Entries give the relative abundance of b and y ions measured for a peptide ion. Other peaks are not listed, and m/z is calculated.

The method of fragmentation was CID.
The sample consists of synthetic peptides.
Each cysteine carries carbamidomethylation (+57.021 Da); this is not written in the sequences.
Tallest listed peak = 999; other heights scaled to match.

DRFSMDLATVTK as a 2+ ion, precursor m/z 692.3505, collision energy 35
248.16 (130) <y2>
272.14 (20) <b2>
347.23 (50) <y3>
374.22 (230) <y7^2>
376.66 (20) <b6^2>
419.20 (10) <b3>
433.20 (50) <b7^2>
439.74 (20) <y8^2>
448.28 (60) <y4>
468.72 (30) <b8^2>
483.25 (50) <y9^2>
506.24 (40) <b4>
519.31 (110) <y5>
568.77 (30) <b10^2>
619.30 (140) <b11^2>
632.40 (340) <y6>
634.84 (999) <y11^2>
637.28 (90) <b5>
747.42 (30) <y7>
752.30 (420) <b6>
865.39 (140) <b7>
878.47 (40) <y8>
936.42 (150) <b8>
965.50 (20) <y9>
1037.47 (140) <b9>
1112.57 (60) <y10>
1136.54 (330) <b10>
1237.59 (160) <b11>

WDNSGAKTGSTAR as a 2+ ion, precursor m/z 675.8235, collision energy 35
246.16 (49) <y2>
302.11 (86) <b2>
347.20 (49) <y3>
360.70 (12) <y7^2>
416.16 (86) <b3>
424.73 (37) <y9^2>
434.24 (62) <y4>
459.21 (37) <b9^2>
468.25 (62) <y10^2>
491.26 (370) <y5>
503.19 (37) <b4>
525.27 (999) <y11^2>
553.25 (49) <b11^2>
560.21 (12) <b5>
582.78 (197) <y12^2>
588.77 (37) <b12^2>
592.30 (826) <y6>
631.25 (173) <b6>
720.40 (469) <y7>
759.34 (62) <b7>
791.44 (210) <y8>
848.46 (321) <y9>
860.39 (74) <b8>
917.41 (62) <b9>
935.49 (197) <y10>
1049.53 (123) <y11>
1164.56 (37) <y12>
1176.53 (74) <b12>

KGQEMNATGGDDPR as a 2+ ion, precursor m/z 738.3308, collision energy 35
272.17 (639) <y2>
387.20 (10) <y3>
602.75 (20) <b12^2>
616.27 (20) <y6>
674.28 (20) <y13^2>
717.32 (40) <y7>
788.35 (10) <y8>
860.39 (10) <b8>
902.40 (10) <y9>
1033.44 (10) <y10>
1089.46 (60) <b11>
1204.49 (999) <b12>

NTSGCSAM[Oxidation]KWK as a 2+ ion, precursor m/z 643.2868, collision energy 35
216.10 (212) <b2>
333.19 (363) <y2>
461.29 (151) <y3>
463.71 (61) <y7^2>
492.23 (212) <y8^2>
520.18 (61) <b5>
535.74 (999) <y9^2>
570.23 (121) <b10^2>
586.27 (515) <y10^2>
607.21 (121) <b6>
608.32 (303) <y4>
678.25 (91) <b7>
679.36 (151) <y5>
766.39 (363) <y6>
825.29 (61) <b8>
926.42 (212) <y7>
953.38 (212) <b9>
983.44 (545) <y8>
1070.48 (696) <y9>
1139.46 (303) <b10>

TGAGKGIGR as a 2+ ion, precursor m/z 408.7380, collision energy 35
159.08 (180) <b2>
175.12 (60) <y1>
230.11 (80) <b3>
232.14 (120) <y2>
265.67 (60) <y5^2>
287.14 (70) <b4>
294.18 (210) <y6^2>
329.70 (509) <y7^2>
345.22 (100) <y3>
358.21 (599) <y8^2>
402.25 (999) <y4>
415.23 (40) <b5>
472.25 (30) <b6>
530.34 (180) <y5>
585.34 (40) <b7>
587.36 (430) <y6>
642.36 (30) <b8>
658.40 (120) <y7>
715.42 (20) <y8>